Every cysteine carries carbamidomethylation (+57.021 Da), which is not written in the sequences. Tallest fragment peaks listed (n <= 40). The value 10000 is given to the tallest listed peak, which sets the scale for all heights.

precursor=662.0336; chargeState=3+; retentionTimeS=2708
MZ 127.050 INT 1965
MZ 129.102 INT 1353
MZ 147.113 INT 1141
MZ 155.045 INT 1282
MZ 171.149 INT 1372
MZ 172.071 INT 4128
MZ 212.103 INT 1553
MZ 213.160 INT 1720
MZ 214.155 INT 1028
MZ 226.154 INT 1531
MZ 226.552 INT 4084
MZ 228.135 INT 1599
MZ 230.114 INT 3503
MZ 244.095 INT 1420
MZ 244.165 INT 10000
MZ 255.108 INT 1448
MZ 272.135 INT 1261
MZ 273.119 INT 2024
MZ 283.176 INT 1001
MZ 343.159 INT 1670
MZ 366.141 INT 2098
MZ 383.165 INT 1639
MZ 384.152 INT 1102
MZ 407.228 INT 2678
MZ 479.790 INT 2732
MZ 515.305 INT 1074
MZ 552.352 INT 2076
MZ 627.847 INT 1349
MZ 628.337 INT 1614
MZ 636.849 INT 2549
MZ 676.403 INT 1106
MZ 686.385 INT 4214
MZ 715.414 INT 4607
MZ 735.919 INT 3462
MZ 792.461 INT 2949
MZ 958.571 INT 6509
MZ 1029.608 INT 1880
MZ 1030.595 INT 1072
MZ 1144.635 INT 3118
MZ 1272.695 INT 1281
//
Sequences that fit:
1. GNTQIVVQDAPGKAVVYPK | almost certain, 99%
PTMs: none
Theoretical neutral mass: 1983.0789 Da
Precursor mass error: +0.0 ppm
Matched intensity: 81%
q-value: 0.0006
Source protein: EF-hand domain-containing protein (JM64_06130, A0A172T413)
Residues: 90-108
Observed mass: 1983.079 Da
Fragment assignments: 244.165 is y2; 958.571 is y9; 686.385 is y13(2+); 172.071 is b2; 230.114 is int(TQ); 735.919 is y14(2+); 1144.635 is y11; 792.461 is y15(2+); 479.790 is y9(2+); 407.228 is y3; 636.849 is y12(2+); 552.352 is int(PGKAVV); 273.119 is b3; 1029.608 is y10; 213.160 is int(IV); 343.159 is int(VQD); 383.165 is b4-H2O; 628.337 is y12-NH3(2+); 228.135 is int(VQ); 212.103 is int(TQ-H2O); 226.154 is y2-H2O; 255.108 is b3-H2O; 244.095 is int(QD); 129.102 is y1-H2O; 627.847 is y12-H2O(2+); 155.045 is b2-NH3; 1272.695 is y12; 147.113 is y1; 676.403 is y6; 384.152 is b4-NH3; 515.305 is y10(2+); 283.176 is int(PGK)

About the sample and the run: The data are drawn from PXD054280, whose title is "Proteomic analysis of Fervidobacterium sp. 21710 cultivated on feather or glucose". The study asks which enzymes the thermophilic anaerobic bacterium Fervidobacterium sp. 21710 uses to degrade chicken feather keratin. Cells were grown with feather or glucose as sole carbon source, and both the cellular proteome and the exoproteome were analysed by label-free shotgun proteomics and compared between feather and glucose cultures. Recorded for this sample: organism: Fervidobacterium sp; strain: DSM 21710; genome: CP126500. Digestion protease: trypsin. The measurements were made on Orbitrap Exploris 480.